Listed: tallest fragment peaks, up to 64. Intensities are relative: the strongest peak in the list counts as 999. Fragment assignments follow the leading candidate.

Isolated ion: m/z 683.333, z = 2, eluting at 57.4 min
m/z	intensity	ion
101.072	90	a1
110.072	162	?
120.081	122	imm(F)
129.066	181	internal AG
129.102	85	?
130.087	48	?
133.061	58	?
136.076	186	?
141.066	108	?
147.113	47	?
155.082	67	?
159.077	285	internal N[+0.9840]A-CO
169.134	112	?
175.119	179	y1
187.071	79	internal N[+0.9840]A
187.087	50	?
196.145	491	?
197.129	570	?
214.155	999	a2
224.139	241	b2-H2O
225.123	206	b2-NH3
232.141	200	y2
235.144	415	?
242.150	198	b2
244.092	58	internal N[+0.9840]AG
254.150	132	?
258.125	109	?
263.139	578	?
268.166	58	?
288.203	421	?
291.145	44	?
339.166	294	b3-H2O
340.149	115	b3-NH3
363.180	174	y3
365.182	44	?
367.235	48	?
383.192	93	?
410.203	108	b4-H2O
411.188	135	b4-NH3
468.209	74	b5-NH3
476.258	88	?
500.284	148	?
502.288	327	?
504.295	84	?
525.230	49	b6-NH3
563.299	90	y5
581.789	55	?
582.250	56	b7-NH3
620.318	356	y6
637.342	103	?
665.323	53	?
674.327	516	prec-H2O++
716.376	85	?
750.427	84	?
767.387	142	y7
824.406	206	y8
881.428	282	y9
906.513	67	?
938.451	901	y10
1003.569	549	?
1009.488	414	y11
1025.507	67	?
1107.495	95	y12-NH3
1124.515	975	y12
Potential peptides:
* QIN[+0.9840]AGGGFGSIMGR (prob. 99%)
Theoretical neutral mass: 1364.6507 Da
Share of listed intensity explained: 58%
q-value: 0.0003
From protein: fructose-bisphosphate aldolase (MXAN_3743, Q1D5Z8)
Position in protein: 286-299
Protein's organism: Myxococcus xanthus
Precursor neutral mass: 1364.651 Da
Residues the ladder does not order: Q1-I2, S10-I11

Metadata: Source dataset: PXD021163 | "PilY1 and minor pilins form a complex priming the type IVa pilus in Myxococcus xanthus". The material is from Myxococcus xanthus DK 1622. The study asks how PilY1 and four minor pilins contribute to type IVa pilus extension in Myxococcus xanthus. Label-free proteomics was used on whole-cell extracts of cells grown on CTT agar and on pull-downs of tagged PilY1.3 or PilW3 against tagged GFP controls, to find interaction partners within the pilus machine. Conditions of this sample: strain: DK1622 derivative. Digestion protease: trypsin. The mass spectrometer used for acquisition was Q Exactive.